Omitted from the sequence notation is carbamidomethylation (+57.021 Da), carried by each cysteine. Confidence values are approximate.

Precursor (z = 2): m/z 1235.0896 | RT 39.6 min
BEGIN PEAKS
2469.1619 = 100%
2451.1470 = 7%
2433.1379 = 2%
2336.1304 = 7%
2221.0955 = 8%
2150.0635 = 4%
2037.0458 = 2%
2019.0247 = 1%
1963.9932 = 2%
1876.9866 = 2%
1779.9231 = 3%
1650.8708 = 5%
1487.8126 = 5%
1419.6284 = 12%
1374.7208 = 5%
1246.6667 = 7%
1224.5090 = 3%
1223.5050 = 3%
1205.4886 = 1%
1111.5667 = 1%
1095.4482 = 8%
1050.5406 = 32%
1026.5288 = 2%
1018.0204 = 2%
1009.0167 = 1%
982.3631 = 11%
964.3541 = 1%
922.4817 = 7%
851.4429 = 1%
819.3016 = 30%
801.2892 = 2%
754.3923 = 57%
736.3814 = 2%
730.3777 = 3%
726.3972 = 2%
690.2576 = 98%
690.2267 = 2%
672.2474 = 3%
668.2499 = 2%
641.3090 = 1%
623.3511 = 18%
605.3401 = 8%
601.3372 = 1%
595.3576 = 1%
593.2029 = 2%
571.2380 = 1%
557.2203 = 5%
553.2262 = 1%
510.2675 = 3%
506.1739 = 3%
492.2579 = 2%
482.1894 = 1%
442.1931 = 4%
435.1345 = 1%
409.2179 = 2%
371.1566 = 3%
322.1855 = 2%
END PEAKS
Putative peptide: HAISTIMPAQPVQLYEPSADADD, 99%
Formula: C107H165N27O38S; Theoretical neutral mass: 2468.1530 Da; Explained intensity: 95%; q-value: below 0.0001; Protein match: RNA-binding protein Hfq (hfq, B8GW92)
Matched peaks: y4 (435.1345) | y5 (506.1739) | y6 (593.2029) | y7 (690.2576) | y8 (819.3016) | y9 (982.3631) | y10 (1095.4482) | y11 (1223.5050) | y13 (1419.6284) | b3 (322.1855) | b4 (409.2179) | b5 (510.2675) | b6 (623.3511) | b7 (754.3923) | b8 (851.4429) | b9 (922.4817) | b10 (1050.5406) | b12 (1246.6667) | b13 (1374.7208) | b14 (1487.8126) | b15 (1650.8708) | b16 (1779.9231) | b18 (1963.9932) | b19^2 (1018.0204) | b20 (2150.0635) | b21 (2221.0955) | b22 (2336.1304) | y7-18 (672.2474) | y8-18 (801.2892) | y9-18 (964.3541) | y11-18 (1205.4886) | b5-18 (492.2579) | b6-18 (605.3401) | b7-18 (736.3814) | b19-18^2 (1009.0167) | a6 (595.3576) | a7 (726.3972) | p (2469.1619) | int(PSAD) (371.1566) | int(PSADA) (442.1931) | int(PSADAD) (557.2203) | int(PVQLY) (601.3372) | int(PVQLYE) (730.3777) | y11 13C (1224.5090)

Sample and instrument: The sample under study is from Caulobacter vibrioides NA1000. Washed cell pellets lysed by pressure disruption with 0.01% SDS; FASP with DTT/iodoacetamide and overnight trypsin digestion; nanoElute C18 25 cm nano-LC coupled to timsTOF Pro, DDA-PASEF, Mascot search. The sample: strain: NA1000; material: whole cells. The peptides come from proteins digested with trypsin. Spectra from timsTOF Pro.